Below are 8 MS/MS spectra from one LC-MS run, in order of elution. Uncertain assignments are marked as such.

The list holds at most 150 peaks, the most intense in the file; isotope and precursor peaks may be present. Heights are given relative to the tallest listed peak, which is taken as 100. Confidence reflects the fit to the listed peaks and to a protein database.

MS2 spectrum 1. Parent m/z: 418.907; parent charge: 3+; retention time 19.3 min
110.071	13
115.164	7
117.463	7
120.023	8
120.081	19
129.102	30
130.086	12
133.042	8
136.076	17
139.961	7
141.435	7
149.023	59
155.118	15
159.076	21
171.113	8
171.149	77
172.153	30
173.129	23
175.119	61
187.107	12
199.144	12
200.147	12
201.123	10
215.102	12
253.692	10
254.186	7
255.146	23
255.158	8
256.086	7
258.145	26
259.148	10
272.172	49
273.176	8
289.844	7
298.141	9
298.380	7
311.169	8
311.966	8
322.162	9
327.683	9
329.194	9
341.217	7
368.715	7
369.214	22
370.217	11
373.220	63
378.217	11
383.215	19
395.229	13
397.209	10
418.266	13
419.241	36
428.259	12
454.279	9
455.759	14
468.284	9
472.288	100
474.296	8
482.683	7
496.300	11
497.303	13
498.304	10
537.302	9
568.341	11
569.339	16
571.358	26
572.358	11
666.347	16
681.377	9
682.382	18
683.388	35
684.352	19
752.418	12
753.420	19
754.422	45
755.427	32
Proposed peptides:
* [Delta:H(2)C(2)]-VKDVSEVVTPR | 85%
Residues whose order the peaks leave open: V1-K2, S5-E6
Explained peaks: 175.119 y1 +R | 272.172 y2 +P | 373.220 y3 +T | 472.288 y4 +V | 571.358 y5 +V | 254.186 b2 +[Delta:H(2)C(2)]-VK | 369.214 b3 +D | 468.284 b4 +V | 684.352 b6 +SE | 255.146 y2-NH3 | 454.279 y4-H2O | 682.382 y6-H2O | 537.302 b5-H2O | 666.347 b6-H2O | 383.215 b7-H2O++ | 341.217 a3 | 273.176 y2 M+1 | 370.217 b3 M+1 | 572.358 y5 M+1

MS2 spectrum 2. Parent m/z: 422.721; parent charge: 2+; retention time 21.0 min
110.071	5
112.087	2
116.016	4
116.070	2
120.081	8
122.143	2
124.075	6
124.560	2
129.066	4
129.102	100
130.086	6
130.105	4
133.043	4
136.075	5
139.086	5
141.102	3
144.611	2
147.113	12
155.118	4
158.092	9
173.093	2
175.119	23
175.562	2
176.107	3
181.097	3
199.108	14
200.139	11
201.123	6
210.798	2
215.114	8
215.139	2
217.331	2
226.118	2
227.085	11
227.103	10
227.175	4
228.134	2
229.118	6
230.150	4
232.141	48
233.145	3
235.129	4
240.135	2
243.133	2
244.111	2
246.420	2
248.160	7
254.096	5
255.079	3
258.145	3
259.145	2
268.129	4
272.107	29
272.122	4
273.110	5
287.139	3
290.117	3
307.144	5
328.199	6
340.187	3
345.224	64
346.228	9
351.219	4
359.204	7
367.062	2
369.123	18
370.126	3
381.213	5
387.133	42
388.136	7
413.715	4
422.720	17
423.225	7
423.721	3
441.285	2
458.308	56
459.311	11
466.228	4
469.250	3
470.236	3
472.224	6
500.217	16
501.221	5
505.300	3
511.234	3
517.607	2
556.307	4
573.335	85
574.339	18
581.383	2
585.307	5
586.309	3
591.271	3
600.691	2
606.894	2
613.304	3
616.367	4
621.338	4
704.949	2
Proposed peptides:
* C[Pyro-carbamidomethyl]KDLLGR | 90%
Residues whose order the peaks leave open: none
Explained peaks: 175.119 y1 +R | 232.141 y2 +G | 345.224 y3 +L | 458.308 y4 +L | 573.335 y5 +D | 351.219 y6++ +K | 272.107 b2 +C[Pyro-carbamidomethyl]K | 387.133 b3 +D | 500.217 b4 +L | 613.304 b5 +L | 158.092 y1-NH3 | 215.114 y2-NH3 | 328.199 y3-NH3 | 441.285 y4-NH3 | 556.307 y5-NH3 | 254.096 b2-H2O | 255.079 b2-NH3 | 369.123 b3-H2O | 116.016 a1 | 244.111 a2 | 472.224 a4 | 585.307 a5 | 413.715 p-H2O++ | 422.720 p++ | 201.123 internal-DL-CO | 227.175 internal-LL | 229.118 internal-DL | 112.087 imm. R-NH3 | 233.145 y2 M+1 | 273.110 b2 M+1 | 346.228 y3 M+1 | 370.126 b3-H2O M+1 | 388.136 b3 M+1 | 423.225 p++ M+1 | 459.311 y4 M+1 | 501.221 b4 M+1 | 574.339 y5 M+1 | 586.309 a5 M+1

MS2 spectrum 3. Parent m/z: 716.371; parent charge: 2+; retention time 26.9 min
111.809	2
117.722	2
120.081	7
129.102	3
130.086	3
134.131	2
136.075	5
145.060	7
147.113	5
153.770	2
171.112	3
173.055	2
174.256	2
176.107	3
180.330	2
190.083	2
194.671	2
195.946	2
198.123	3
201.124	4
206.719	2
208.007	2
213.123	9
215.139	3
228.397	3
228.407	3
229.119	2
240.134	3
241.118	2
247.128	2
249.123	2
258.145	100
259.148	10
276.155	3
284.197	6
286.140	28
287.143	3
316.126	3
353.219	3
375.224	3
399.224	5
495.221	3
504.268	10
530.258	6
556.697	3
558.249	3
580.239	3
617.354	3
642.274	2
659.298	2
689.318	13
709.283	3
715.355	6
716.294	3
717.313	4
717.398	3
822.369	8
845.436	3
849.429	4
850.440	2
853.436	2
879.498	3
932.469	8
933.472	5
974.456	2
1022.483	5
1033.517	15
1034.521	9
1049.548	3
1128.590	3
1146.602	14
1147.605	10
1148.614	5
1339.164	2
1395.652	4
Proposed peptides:
* [Carbamidomethyl]-DILTSNNIEVEK | 70%
* D[Carbamidomethyl]ILTSNNIEVEK | 20%
Positional isomers that this scan does not fully resolve.
Explained peaks, assuming the first: 147.113 y1 +K | 276.155 y2 +E | 375.224 y3 +V | 504.268 y4 +E | 617.354 y5 +I | 845.436 y7 +NN | 932.469 y8 +S | 1033.517 y9 +T | 1146.602 y10 +L | 173.055 b1 +[Carbamidomethyl]-D | 286.140 b2 +I | 399.224 b3 +L | 129.102 y1-H2O | 130.086 y1-NH3 | 1128.590 y10-H2O | 145.060 a1 | 258.145 a2 | 201.124 internal-EV-CO | 215.139 internal-LT | 229.119 internal-EV | 316.126 internal-SNN | 259.148 a2 M+1 | 287.143 b2 M+1 | 933.472 y8 M+1 | 1034.521 y9 M+1 | 1147.605 y10 M+1 | 1148.614 y10 M+2

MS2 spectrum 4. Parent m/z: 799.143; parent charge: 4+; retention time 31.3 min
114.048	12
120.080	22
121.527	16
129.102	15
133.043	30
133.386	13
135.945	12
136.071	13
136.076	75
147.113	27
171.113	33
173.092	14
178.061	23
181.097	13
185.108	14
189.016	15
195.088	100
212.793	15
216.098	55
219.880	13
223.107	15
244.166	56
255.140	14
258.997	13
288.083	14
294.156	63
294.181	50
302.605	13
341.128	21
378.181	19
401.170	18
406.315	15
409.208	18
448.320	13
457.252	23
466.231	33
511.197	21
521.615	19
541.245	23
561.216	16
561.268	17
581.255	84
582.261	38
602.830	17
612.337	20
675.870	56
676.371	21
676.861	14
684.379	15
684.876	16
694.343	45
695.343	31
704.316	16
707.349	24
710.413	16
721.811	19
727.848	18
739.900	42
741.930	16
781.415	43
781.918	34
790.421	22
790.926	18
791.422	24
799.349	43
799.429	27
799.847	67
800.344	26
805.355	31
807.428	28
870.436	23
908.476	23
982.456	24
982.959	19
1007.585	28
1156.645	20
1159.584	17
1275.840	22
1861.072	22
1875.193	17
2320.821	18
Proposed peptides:
* GHVLFRPTVSQQQTC[Carbamidomethyl]PTC[Carbamidomethyl]STTLLN[Deamidated]GDFK | 99%
Residues whose order the peaks leave open: G1-H2, L4-R6, P7-V9, S10-Q12, P16-T20
Explained peaks: 147.113 y1 +K | 294.181 y2 +F | 409.208 y3 +D | 466.231 y4 +G | 581.255 y5 +N[Deamidated] | 694.343 y6 +L | 807.428 y7 +L | 908.476 y8 +T | 727.848 y13++ | 195.088 b2 +GH | 294.156 b3 +V | 710.413 b6 +LFR | 1007.585 b9 +PTV | 675.870 b12++ +SQQ | 739.900 b13++ +Q | 790.421 b14++ +T | 870.436 b15++ +C[Carbamidomethyl] | 129.102 y1-H2O | 602.830 b11-H2O++ | 781.415 b14-H2O++ | 216.098 internal-SQ | 288.083 internal-N[Deamidated]GD | 401.170 internal-LN[Deamidated]GD | 120.080 imm. F | 133.043 imm. C(cam) | 582.261 y5 M+1 | 676.371 b12++ M+1 | 695.343 y6 M+1 | 781.918 b14-H2O++ M+1 | 790.926 b14++ M+1 | 791.422 b14++ M+2

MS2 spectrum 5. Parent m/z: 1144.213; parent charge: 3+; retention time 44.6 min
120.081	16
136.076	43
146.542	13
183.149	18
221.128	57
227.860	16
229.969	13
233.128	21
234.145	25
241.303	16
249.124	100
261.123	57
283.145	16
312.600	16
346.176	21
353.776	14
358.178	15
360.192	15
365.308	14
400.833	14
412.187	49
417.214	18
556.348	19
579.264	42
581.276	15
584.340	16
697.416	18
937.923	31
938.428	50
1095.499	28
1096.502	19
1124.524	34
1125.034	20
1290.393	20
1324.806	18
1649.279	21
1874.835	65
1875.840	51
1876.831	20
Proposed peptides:
* TFYLSVC[Carbamidomethyl]TPLPYIPGC[Carbamidomethyl]HGTAVGSC[Carbamidomethyl]LVTEDSK isolated at M+1 | 60%
Explained peaks: 234.145 y2 +SK | 579.264 y5 +TED | 1095.499 y10 | 1874.835 y18 | 937.923 y18++ | 1124.524 y21++ +PYI | 249.124 b2 +TF | 412.187 b3 +Y | 221.128 a2 | 233.128 internal-PY-CO | 261.123 internal-PY | 120.081 imm. F | 136.076 imm. Y | 938.428 y18++ M+1 | 1096.502 y10 M+1 | 1125.034 y21++ M+1 | 1875.840 y18 M+1 | 1876.831 y18 M+2

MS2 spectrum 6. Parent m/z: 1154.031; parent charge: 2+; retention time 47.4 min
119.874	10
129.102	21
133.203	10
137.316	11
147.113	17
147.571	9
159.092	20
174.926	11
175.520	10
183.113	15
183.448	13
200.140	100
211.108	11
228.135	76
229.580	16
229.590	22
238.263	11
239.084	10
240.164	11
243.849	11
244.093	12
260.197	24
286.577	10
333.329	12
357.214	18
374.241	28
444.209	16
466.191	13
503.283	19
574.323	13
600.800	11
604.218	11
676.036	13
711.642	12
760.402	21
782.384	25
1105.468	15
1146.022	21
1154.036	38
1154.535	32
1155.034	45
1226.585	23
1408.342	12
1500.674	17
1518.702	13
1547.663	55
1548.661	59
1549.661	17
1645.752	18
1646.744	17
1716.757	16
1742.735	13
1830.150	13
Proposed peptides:
* NLTDFAEQYSIQDWAENLK plus a sodium ion in place of a proton (+21.982 Da), site not determined | 90%
Explained peaks: 147.113 y1 +K | 260.197 y2 +L | 374.241 y3 +N | 503.283 y4 +E | 574.323 y5 +A | 760.402 y6 +W | 1645.752 y13 | 228.135 b2 +NL | 444.209 b4 +TD | 1547.663 b13 | 129.102 y1-H2O | 357.214 y3-NH3 | 211.108 b2-NH3 | 200.140 a2 | 1154.036 p++ | 244.093 internal-QD | 159.092 imm. W | 1154.535 p++ M+1 | 1155.034 p++ M+2 | 1548.661 b13 M+1 | 1549.661 b13 M+2 | 1646.744 y13 M+1

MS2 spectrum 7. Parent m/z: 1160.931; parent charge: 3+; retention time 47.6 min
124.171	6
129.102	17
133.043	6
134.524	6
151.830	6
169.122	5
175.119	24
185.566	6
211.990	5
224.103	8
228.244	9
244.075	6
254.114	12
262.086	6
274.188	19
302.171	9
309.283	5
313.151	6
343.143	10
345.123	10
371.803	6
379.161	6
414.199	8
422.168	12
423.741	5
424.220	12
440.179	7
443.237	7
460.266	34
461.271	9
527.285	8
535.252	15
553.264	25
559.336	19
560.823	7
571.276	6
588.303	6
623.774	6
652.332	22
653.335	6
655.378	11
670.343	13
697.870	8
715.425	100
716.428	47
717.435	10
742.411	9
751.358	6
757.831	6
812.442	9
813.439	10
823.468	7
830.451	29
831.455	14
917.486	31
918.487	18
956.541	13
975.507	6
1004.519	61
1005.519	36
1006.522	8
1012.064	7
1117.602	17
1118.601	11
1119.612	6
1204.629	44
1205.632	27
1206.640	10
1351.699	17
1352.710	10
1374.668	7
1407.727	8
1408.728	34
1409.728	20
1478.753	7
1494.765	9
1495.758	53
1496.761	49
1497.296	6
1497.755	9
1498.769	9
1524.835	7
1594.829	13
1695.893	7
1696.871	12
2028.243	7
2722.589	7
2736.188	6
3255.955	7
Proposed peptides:
* ESGPSLVKPSQTLSLTC[Carbamidomethyl]TVSGFSLSSN[Deamidated]GVVWVR | 99%
Residues whose order the peaks leave open: E1-L6, K8-L15, G28-V29
Explained peaks: 175.119 y1 +R | 274.188 y2 +V | 460.266 y3 +W | 559.336 y4 +V | 715.425 y6 +GV | 830.451 y7 +N[Deamidated] | 917.486 y8 +S | 1004.519 y9 +S | 1117.602 y10 +L | 1204.629 y11 +S | 1351.699 y12 +F | 1408.728 y13 +G | 1495.758 y14 +S | 1594.829 y15 +V | 1695.893 y16 +T | 571.276 b6 | 670.343 b7 +V | 1524.835 b15 | 813.439 b16++ +T | 443.237 y3-NH3 | 440.179 b5-H2O | 553.264 b6-H2O | 652.332 b7-H2O | 697.870 b14-NH3++ | 1374.668 b27-H2O++ | 244.075 internal-TC[Carbamidomethyl]-H2O | 262.086 internal-TC[Carbamidomethyl] | 302.171 internal-TLS | 313.151 internal-PSQ | 379.161 internal-SGFS | 414.199 internal-PSQT | 527.285 internal-PSQTL | 133.043 imm. C(cam) | 461.271 y3 M+1 | 653.335 b7-H2O M+1 | 716.428 y6 M+1 | 717.435 y6 M+2 | 831.455 y7 M+1 | 918.487 y8 M+1 | 1005.519 y9 M+1 | 1006.522 y9 M+2 | 1118.601 y10 M+1 | 1119.612 y10 M+2 | 1205.632 y11 M+1 | 1206.640 y11 M+2 | 1352.710 y12 M+1 | 1409.728 y13 M+1 | 1496.761 y14 M+1 | 1497.755 y14 M+2 | 1498.769 y14 M+3

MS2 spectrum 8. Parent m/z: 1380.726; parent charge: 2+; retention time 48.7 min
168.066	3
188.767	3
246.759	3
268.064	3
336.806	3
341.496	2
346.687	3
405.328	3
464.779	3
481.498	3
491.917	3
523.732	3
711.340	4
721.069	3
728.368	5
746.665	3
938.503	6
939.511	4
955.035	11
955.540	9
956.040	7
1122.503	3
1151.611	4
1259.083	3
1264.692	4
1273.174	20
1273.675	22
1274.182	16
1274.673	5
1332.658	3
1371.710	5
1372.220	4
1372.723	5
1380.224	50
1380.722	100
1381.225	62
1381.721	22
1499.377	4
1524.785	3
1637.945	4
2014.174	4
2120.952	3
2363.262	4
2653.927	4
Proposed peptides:
* VDFSLSSDRDFILLNVPIPQEQAR isolated at M+1 | 90%
Residues whose order the peaks leave open: V1-D2, F3-D8, R9-D10, F11-L13, N15-V16, P17-I18, P19-R24
Explained peaks: 728.368 y6 | 938.503 y8 +PI | 1151.611 y10 +NV | 1264.692 y11 +L | 1637.945 y14 +FIL | 955.035 y16++ +RD | 1273.174 y22++ | 1122.503 b10 | 711.340 y6-NH3 | 1371.710 p-NH3++ | 1380.224 p++ | 939.511 y8 M+1 | 955.540 y16++ M+1 | 956.040 y16++ M+2 | 1273.675 y22++ M+1 | 1274.182 y22++ M+2 | 1274.673 y22++ M+3 | 1372.220 p-NH3++ M+1 | 1372.723 p-NH3++ M+2 | 1380.722 p++ M+1 | 1381.225 p++ M+2 | 1381.721 p++ M+3

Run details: The peptides come from proteins digested with trypsin. Acquisition instrument: Q Exactive.